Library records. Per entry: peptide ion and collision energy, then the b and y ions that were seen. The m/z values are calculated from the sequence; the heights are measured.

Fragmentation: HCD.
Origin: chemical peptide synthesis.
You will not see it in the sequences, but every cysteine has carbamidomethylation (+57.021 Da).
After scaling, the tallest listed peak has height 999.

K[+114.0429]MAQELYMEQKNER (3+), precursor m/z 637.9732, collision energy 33
175.1190 270 y1
304.1616 60 y2
337.6826 50 y5^2
374.1856 140 b2
402.2039 50 y6^2
418.2045 290 y3
445.2228 170 b3
467.7242 170 y7^2
546.2994 370 y4
549.2559 160 y8^2
573.2814 140 b4
605.7979 200 y9^2
670.3192 260 y10^2
674.3580 470 y5
702.3239 280 b5
734.3484 260 y11^2
769.8670 999 y12^2
803.4006 699 y6
815.4080 300 b6
835.3873 420 y13^2
934.4411 809 y7
978.4713 140 b7
1097.5044 639 y8
1210.5885 220 y9
1339.6311 180 y10

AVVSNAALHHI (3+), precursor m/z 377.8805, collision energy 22
132.1019 50 y1
171.1128 330 b2
269.1608 100 y2
270.1812 20 b3
295.6741 20 y5^2
331.1927 30 y6^2
388.2141 220 y7^2
406.2197 110 y3
431.7301 509 y8^2
432.2403 180 b9^2
471.2562 10 b5
481.2643 999 y9^2
519.3038 130 y4
530.7985 70 y10^2
542.2933 20 b6
590.3409 200 y5
661.3780 140 y6
775.4210 150 y7
862.4530 160 y8

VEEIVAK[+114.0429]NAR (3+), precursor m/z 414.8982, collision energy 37
175.1190 270 y1
229.1183 400 b2
246.1561 160 y2
301.6721 40 y4^2
337.1906 40 y5^2
358.1609 290 b3
360.1990 470 y3
471.2449 40 b4
602.3369 350 y4
673.3740 999 y5
772.4424 729 y6
885.5265 150 y7

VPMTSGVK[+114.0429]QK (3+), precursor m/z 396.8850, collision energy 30
147.1128 190 y1
197.1284 140 b2
275.1714 250 y2
308.6925 30 y4^2
328.1689 40 b3
429.2166 40 b4
516.2487 30 b5
517.3093 999 y3
545.2897 290 y9^2
573.2701 320 b6
616.3777 110 y4
672.3385 40 b7
673.3992 180 y5
760.4312 310 y6
861.4789 490 y7
992.5193 160 y8

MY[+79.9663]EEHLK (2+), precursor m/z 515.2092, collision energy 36
147.1128 609 y1
260.1969 320 y2
375.0774 410 b2
385.6144 110 b5^2
397.2558 400 y3
449.6890 100 y6^2
504.1200 190 b3
526.2984 210 y4
633.1626 240 b4
655.3409 380 y5
770.2215 390 b5
898.3706 999 y6

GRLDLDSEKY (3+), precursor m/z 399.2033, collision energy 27
182.0812 340 y1
214.1299 50 b2
221.6241 30 b4^2
263.6290 50 y4^2
278.1661 30 b5^2
310.1761 220 y2
327.2139 50 b3
439.2187 70 y3
442.2408 999 b4
526.2507 270 y4
555.3250 290 b5
641.2777 160 y5
670.3519 100 b6

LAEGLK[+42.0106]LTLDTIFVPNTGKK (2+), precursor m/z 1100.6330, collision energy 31
185.1284 40 b2
332.2292 30 y3
371.1925 110 b4
433.2769 40 y4
484.2766 50 b5
547.3198 30 y5
644.3726 999 y6
654.3821 140 b6
743.4410 130 y7
767.4662 50 b7
858.9984 20 y15^2
868.5139 40 b8
890.5094 170 y8
981.5979 20 b9
1003.5935 60 y9
1008.5724 30 y18^2
1096.6249 30 b10
1104.6411 110 y10
1197.6725 20 b11
1219.6681 150 y11
1332.7522 110 y12
1433.7998 240 y13
1546.8839 140 y14
1716.9895 40 y15